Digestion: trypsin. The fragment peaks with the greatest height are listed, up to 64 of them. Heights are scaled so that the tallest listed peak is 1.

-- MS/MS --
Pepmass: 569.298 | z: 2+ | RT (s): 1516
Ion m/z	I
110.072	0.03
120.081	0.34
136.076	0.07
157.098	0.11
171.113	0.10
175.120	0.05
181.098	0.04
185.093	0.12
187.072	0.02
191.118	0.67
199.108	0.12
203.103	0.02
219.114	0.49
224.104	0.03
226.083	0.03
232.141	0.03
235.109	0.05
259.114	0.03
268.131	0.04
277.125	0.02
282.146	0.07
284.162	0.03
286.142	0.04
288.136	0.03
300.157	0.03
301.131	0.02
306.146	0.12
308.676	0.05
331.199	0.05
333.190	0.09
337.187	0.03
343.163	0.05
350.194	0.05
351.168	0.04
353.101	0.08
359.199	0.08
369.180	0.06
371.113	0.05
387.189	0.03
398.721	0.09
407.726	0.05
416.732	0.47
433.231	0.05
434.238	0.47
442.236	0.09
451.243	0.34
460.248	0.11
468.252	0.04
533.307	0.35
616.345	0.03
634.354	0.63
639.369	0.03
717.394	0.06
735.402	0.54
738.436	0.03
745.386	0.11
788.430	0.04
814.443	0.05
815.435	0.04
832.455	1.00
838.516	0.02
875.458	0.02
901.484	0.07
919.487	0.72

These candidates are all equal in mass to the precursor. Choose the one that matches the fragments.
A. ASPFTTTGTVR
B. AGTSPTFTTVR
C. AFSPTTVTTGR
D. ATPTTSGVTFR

Final answer: C, AFSPTTVTTGR.

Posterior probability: 0.99
Annotation:
832.455,y8
919.487,y9
191.118,a2
634.354,y6
735.402,y7
219.114,b2
434.238,y4
416.732,y8 2+
533.307,y5
120.081,Imm-F
451.243,y9-H2O 2+
199.108,int. PT
306.146,b3
185.093,int. SP
157.098,int. SP-CO
460.248,y9 2+
171.113,int. PT-CO
333.190,y3
359.199,y7-H2O 2+
901.484,y9-H2O
282.146,int. PTT-H2O
717.394,y7-H2O
308.676,y6-H2O 2+
235.109,int. FS
407.726,y8-H2O 2+
814.443,y8-H2O
175.120,y1
815.435,y8-NH3
268.131,int. SPT-H2O
181.098,int. PT-H2O
286.142,int. SPT
616.345,y6-H2O
387.189,int. SPTT
232.141,y2
300.157,int. PTT
288.136,b3-H2O
203.103,int. TT